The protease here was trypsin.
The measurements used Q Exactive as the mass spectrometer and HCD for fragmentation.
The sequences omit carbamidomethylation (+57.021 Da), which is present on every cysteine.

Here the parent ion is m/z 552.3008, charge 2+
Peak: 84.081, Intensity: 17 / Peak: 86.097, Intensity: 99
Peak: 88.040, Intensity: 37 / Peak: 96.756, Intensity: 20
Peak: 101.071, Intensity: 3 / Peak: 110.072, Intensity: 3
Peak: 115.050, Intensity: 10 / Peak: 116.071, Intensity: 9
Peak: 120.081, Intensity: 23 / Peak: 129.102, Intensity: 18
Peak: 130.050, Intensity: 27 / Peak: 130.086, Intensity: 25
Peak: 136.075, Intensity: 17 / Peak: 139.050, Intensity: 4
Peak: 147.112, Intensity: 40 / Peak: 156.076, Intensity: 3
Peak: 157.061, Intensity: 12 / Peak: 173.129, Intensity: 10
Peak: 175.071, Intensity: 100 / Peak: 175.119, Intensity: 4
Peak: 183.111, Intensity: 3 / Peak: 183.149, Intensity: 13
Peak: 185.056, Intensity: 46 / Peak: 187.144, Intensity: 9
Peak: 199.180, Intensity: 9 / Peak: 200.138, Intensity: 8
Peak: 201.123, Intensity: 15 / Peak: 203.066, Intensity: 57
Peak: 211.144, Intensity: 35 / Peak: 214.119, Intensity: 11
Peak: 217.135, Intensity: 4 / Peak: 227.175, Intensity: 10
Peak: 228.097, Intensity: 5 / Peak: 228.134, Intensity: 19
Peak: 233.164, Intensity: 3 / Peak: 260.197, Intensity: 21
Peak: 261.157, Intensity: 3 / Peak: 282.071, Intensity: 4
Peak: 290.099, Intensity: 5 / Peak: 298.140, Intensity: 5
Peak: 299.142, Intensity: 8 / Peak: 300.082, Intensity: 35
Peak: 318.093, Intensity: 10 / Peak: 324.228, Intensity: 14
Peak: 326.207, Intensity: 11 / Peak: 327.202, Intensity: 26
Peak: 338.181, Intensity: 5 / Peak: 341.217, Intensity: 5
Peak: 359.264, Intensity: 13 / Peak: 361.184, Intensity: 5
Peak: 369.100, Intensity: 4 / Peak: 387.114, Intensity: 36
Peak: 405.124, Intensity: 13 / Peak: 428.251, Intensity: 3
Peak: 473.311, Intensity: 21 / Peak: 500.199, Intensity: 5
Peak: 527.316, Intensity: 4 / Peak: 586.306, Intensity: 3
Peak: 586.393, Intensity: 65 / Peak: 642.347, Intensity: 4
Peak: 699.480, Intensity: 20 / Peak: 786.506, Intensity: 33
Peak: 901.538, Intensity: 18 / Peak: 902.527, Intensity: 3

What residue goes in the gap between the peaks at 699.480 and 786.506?
It works out to 87.026, which fits serine (S) (residue mass 87.032).

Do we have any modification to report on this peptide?
No modification to report.

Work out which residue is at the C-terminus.
Lysine, symbol K.

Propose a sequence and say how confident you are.
1) DSDSILNVIK (confidence 99%)

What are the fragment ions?
| m/z | ion |
|---|---|
| 147.112 | y1 |
| 260.197 | y2 |
| 359.264 | y3 |
| 473.311 | y4 |
| 586.393 | y5 |
| 699.480 | y6 |
| 786.506 | y7 |
| 901.538 | y8 |
| 203.066 | b2 |
| 318.093 | b3 |
| 405.124 | b4 |
| 129.102 | y1-H2O |
| 130.086 | y1-NH3 |
| 185.056 | b2-H2O |
| 300.082 | b3-H2O |
| 387.114 | b4-H2O |
| 500.199 | b5-H2O |
| 88.040 | a1 |
| 175.071 | a2 |
| 290.099 | a3 |
| 173.129 | internal-SI-CO |
| 183.111 | internal-SI-H2O |
| 199.180 | internal-IL-CO |
| 200.138 | internal-LN-CO |
| 201.123 | internal-SI |
| 214.119 | internal-NV |
| 227.175 | internal-IL |
| 228.134 | internal-LN |
| 327.202 | internal-LNV |
| 341.217 | internal-ILN |
| 428.251 | internal-SILN |
| 84.081 | imm(K-NH3) |
| 86.097 | imm(L/I) |